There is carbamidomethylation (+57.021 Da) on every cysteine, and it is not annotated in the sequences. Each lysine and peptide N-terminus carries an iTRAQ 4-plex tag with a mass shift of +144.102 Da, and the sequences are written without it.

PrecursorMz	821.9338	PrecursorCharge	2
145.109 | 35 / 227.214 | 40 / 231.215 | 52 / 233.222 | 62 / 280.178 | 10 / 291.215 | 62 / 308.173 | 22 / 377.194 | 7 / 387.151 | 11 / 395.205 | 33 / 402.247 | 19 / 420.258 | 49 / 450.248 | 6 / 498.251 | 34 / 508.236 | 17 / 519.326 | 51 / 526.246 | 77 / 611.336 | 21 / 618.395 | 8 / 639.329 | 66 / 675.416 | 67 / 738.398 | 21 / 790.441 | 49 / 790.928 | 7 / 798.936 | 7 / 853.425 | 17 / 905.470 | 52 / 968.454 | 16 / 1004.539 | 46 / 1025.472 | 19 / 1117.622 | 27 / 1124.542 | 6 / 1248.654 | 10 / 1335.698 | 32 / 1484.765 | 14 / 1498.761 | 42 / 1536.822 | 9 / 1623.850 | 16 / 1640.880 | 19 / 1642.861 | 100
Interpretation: YSMLVN(+0.98)DGVVEK
Chance of being right: 0.99
Close rivals: none
Chemical formula: C67[13C]6H119N15[15N]2O23S
Precursor mass error: +0.2 ppm
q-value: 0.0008
Neutral mass: 1641.853 Da
Order not fixed by the main ion series: none
Peak identities:
y_1	291.22
y_2	420.26
y_3	519.33
y_4	618.40
y_5	675.42
y_6	790.44
y_7	905.47
y_8	1004.54
y_9	1117.62
y_10	1248.65
y_11	1335.70
b_1	308.17
b_2	395.21
b_3	526.25
b_4	639.33
b_5	738.40
b_6	853.43
b_7	968.45
b_8	1025.47
b_9	1124.54
y_2-H2O	402.25
b_2-H2O	377.19
b_3-H2O	508.24
a_1	280.18
a_3	498.25
a_4	611.34
p	1642.86
int(VN(+0.98)DG)	387.15
cleaved tag	145.11

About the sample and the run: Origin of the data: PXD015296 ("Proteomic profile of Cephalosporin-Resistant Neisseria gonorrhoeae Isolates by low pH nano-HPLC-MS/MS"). This one is from Neisseria gonorrhoeae. Sample conditions: material: cells; medium: GC agar; time: 20 h growth; extract: whole-cell lysate, tryptic peptides; itraq channels: reference strain ATCC 49226 (114) and three cephalosporin-resistant clinical isolates (115, 116, 117). The protease used was trypsin. Instrument = Q Exactive.